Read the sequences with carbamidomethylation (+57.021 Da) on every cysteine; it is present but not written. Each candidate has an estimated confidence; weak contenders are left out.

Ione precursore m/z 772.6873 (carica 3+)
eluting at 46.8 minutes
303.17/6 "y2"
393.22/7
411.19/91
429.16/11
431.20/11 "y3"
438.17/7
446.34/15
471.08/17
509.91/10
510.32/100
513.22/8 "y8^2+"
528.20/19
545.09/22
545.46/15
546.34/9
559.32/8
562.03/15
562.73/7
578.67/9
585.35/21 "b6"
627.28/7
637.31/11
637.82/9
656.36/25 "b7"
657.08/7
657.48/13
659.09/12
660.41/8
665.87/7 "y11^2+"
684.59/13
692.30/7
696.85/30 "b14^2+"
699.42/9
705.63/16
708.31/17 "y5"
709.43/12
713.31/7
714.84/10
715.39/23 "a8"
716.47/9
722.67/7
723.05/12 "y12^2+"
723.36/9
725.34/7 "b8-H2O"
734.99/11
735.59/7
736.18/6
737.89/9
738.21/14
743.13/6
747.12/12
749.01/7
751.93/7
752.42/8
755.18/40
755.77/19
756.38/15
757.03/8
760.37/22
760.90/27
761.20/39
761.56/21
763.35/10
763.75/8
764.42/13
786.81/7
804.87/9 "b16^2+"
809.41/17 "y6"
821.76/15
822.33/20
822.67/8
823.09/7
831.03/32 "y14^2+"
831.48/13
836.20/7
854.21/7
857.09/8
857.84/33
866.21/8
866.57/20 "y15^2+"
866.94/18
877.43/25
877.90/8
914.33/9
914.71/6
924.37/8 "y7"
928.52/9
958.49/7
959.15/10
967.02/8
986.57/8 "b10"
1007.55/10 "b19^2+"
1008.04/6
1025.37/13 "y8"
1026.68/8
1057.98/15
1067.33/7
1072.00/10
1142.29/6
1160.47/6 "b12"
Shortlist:
  ALAESLASENSSMTDTYNQQR	very strong
Molecular formula: C93H150N28O39S
Theoretical neutral mass: 2315.0336 Da
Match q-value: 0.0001

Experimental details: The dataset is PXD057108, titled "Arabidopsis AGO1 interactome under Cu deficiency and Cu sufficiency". The biological material was derived from Arabidopsis thaliana. Sample conditions: strain: Col-0; material: seedlings; time: 12 days growth; extract: Strep-Tactin affinity purification of TST-AGO1 complexes. The protease here was trypsin. The fragmentation method was CID, and the measurements were made on Orbitrap Fusion. Fragment masses are of low resolution, good to about 0.5 m/z.